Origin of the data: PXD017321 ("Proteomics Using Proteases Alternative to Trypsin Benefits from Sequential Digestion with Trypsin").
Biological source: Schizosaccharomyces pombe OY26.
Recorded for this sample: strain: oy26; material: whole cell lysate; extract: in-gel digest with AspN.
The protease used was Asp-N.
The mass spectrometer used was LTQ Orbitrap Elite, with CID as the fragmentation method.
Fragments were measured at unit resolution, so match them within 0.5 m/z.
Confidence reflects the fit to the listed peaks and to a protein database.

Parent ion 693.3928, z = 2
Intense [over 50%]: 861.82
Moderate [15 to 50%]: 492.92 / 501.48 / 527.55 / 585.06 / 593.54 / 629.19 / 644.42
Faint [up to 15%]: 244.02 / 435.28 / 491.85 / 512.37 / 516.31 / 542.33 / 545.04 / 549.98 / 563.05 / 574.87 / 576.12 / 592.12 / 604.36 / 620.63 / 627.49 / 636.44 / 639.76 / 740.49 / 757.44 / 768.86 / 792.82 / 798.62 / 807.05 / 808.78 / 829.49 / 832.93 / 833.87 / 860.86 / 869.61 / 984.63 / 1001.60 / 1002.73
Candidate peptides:
  (+42.01)-SAPSPFIKKLAAN, high
Elemental formula: C64H104N16O18; Calculated monoisotopic mass: 1384.7715 Da; Precursor error: -0.3 ppm; Bond coverage: 6 of 12; Protein match: Ribosomal RNA-processing protein 1 homolog (SPBC9B6.07, Q9Y7M6); Organism: Schizosaccharomyces pombe; Observed mass: 1384.771 Da; Order taken from the database: S1-A2, P5-F6, K9-N13
What each peak is:
501.48: y9++
516.31: y5+
545.04: y10++
593.54: y11++
629.19: b6+
644.42: y6+
740.49: y7-NH3+
757.44: y7+
984.63: y9-NH3+
1001.60: y9+
1002.73: y9+ isotope